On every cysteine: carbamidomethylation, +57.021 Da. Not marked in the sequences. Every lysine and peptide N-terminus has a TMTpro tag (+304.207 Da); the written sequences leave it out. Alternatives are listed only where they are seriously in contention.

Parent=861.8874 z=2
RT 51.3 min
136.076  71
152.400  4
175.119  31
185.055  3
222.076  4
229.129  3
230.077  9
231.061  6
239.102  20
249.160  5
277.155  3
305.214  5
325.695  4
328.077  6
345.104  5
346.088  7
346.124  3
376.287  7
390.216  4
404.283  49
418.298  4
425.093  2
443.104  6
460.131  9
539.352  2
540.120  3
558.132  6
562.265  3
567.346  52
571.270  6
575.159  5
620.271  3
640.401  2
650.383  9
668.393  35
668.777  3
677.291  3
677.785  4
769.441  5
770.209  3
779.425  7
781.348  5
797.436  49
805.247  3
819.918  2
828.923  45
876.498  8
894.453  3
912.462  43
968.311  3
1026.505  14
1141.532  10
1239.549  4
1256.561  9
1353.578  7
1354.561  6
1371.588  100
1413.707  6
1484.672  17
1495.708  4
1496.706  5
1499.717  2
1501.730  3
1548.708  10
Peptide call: VYTEDNDDDLYG
Certainty: 0.99
Theoretical neutral mass: 1721.7593 Da
Explained intensity: 73%
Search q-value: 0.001
Precursor neutral mass: 1721.760 Da
Residues whose order the peaks leave open: Y11-G12
Identified fragments: 1371.588 (b9) | 136.076 (immonium Y) | 567.346 (b2) | 404.283 (b1) | 797.436 (b4) | 912.462 (b5) | 668.393 (b3) | 239.102 (y2) | 1484.672 (b10) | 1026.505 (b6) | 1141.532 (b7) | 650.383 (b3-H2O) | 230.077 (internal-DN) | 1256.561 (b8) | 460.131 (internal-DNDD) | 376.287 (a1) | 346.088 (internal-DDD) | 779.425 (b4-H2O) | 1353.578 (b9-H2O) | 231.061 (internal-DD) | 1354.561 (b9-NH3) | 345.104 (internal-DND) | 305.214 (whole tag) | 249.160 (internal-LY-CO) | 769.441 (a4) | 894.453 (b5-H2O) | 277.155 (internal-LY) | 346.124 (internal-TED) | 539.352 (a2) | 640.401 (a3)

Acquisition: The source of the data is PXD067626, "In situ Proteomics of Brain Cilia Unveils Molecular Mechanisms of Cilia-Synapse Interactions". The sample was obtained from Mus musculus. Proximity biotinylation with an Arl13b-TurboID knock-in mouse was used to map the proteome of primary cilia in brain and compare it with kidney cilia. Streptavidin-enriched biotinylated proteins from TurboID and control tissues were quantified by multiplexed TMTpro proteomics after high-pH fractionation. Conditions of this sample: extract: streptavidin-enriched biotinylated proteins; fraction: fraction 1. The digestion used trypsin. The fragmentation method was HCD.